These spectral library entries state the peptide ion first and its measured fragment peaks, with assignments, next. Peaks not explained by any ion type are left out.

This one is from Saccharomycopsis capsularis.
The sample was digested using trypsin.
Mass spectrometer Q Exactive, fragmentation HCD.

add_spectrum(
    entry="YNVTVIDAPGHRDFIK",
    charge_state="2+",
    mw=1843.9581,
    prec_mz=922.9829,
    data=[(129.103, 7, "y1-H2O"), (130.086, 6, "y1-NH3"), (136.075, 55, "Y immonium"), (147.113, 15, "y1"), (183.113, 7, "VT-H2O internal"), (201.123, 13, "VT internal"), (261.087, 15, "b2-NH3"), (278.113, 100, "b2"), (377.182, 22, "b3"), (460.219, 27, "b4-H2O"), (478.231, 12, "b4"), (520.783, 9, "y9²⁺"), (577.301, 10, "b5"), (952.482, 7, "y8-NH3"), (969.524, 34, "y8"), (1040.555, 31, "y9"), (1155.571, 16, "y10"), (1268.661, 13, "y11"), (1269.661, 15, "y11 M+1"), (1367.717, 13, "y12")]
)
ID confidence: very high, 99%

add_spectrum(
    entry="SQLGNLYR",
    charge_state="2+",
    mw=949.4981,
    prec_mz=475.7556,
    data=[(136.075, 16, "Y immonium"), (158.092, 6, "y1-NH3"), (172.070, 4, "GN internal"), (175.118, 27, "y1"), (188.102, 6, "a2"), (198.087, 8, "b2-H2O"), (199.071, 22, "b2-NH3"), (216.097, 100, "b2"), (285.154, 15, "LGN internal"), (321.155, 9, "y2-NH3"), (329.179, 4, "b3"), (338.180, 11, "y2"), (451.266, 8, "y3"), (565.308, 6, "y4"), (605.298, 6, "y5-NH3"), (622.328, 81, "y5"), (735.412, 97, "y6"), (846.450, 14, "y7-NH3")]
)
ID confidence: very high, 99%